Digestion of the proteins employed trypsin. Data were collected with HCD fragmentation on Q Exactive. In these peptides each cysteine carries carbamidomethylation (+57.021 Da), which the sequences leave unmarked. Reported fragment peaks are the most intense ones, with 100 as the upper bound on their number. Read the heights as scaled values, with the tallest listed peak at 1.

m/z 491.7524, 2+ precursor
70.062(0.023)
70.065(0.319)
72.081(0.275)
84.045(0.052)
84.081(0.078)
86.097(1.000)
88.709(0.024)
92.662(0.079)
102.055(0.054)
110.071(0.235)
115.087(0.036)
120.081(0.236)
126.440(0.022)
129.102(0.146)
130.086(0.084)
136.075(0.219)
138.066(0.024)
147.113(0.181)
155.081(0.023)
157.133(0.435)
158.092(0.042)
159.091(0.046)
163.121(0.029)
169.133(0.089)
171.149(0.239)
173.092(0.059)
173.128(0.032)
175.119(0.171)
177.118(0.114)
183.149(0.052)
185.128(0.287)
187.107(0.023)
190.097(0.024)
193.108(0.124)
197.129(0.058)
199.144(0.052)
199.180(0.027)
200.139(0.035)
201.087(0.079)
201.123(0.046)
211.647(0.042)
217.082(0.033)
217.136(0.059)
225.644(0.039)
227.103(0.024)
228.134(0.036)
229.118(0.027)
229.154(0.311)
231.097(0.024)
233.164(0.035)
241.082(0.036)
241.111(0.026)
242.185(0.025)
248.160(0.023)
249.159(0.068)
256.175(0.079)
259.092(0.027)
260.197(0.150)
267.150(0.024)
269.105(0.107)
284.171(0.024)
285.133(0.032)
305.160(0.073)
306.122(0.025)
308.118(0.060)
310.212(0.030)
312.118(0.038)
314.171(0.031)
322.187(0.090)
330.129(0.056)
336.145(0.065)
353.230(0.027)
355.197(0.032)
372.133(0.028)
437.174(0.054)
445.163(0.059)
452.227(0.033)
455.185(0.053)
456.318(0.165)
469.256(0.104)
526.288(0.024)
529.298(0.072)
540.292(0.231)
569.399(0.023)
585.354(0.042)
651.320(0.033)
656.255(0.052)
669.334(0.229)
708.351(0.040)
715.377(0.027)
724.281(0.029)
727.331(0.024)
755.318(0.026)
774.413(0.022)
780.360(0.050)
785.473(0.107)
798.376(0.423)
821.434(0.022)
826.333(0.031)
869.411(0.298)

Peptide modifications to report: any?
No modification to report.

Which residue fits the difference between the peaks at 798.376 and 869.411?
Spacing 71.035 -> alanine (A), residue mass 71.037.

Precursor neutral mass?
Computed: 981.490 Da. Method: (m/z − 1.00728) × 2.

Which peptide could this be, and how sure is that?
LAEEAFFR
ID confidence: 99%

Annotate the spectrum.
imm E-H2O = 84.045, imm L/I = 86.097, imm E = 102.055, imm F = 120.081, a2 = 157.133, y1-NH3 = 158.092, AE-CO internal = 173.092, y1 = 175.119, b2 = 185.128, AE internal = 201.087, EE-CO internal = 231.097, EE-H2O internal = 241.082, EE internal = 259.092, y2-NH3 = 305.160, AEE-H2O internal = 312.118, b3 = 314.171, y2 = 322.187, AEE internal = 330.129, y3-NH3 = 452.227, y3 = 469.256, y4 = 540.292, y5-H2O = 651.320, y5 = 669.334, y6-H2O = 780.360, y6 = 798.376, y7 = 869.411
Apparently also in the isolation window: HMWPGDIK/2 at m/z 492.24, with y1 = 147.113, y2 = 260.197, b2 = 269.105, b3 = 455.185, y5 = 529.298, y6 = 715.377, b6 = 724.281